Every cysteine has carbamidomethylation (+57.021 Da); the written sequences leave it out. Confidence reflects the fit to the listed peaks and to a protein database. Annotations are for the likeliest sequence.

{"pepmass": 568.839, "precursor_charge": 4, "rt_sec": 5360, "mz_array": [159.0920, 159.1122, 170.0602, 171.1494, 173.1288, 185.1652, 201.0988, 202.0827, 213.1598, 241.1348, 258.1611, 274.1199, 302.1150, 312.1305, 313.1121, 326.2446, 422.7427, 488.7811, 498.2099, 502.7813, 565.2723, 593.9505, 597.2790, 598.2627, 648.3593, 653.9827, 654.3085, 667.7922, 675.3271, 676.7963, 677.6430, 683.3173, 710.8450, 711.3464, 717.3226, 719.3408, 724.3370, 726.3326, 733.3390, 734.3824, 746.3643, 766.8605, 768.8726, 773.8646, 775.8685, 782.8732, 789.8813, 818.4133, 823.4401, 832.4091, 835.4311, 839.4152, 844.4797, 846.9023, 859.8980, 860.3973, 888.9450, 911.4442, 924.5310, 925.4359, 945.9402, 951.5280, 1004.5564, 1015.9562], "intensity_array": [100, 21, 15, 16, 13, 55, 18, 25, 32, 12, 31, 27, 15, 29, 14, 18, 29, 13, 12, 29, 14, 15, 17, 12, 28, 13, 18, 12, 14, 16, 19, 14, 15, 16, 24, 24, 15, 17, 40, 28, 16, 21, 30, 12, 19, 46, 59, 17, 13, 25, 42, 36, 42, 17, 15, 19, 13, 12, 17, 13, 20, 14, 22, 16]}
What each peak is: 159.1122 (y3(2+)); 648.3593 (y6); 844.4797 (y8); 422.7427 (y8(2+)); 213.1598 (b2); 326.2446 (b3); 185.1652 (a2)
First choice: VLLVPLSNHKDLVPVTTEVAK - fairly high
Modifications: none
Elemental formula: C104H178N26O30
Monoisotopic mass: 2271.3202 Da
Explained intensity: 15%
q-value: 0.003
From protein: Glycine--tRNA ligase 1, mitochondrial (GRS1, P38088)
Residues: 571-591
Neutral mass: 2271.327 Da
Order not fixed by the main ion series: V1-L2, V4-V13, P14-V15, T16-E18, V19-K21

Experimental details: Material from Saccharomyces cerevisiae was analysed. Experimental condition: treatment: anti-FLAG pull-down (bait Xrn1-FLAG); extract: SDS-PAGE in-gel tryptic digest. Protease used: trypsin. MS/MS on Q Exactive, fragmentation by HCD.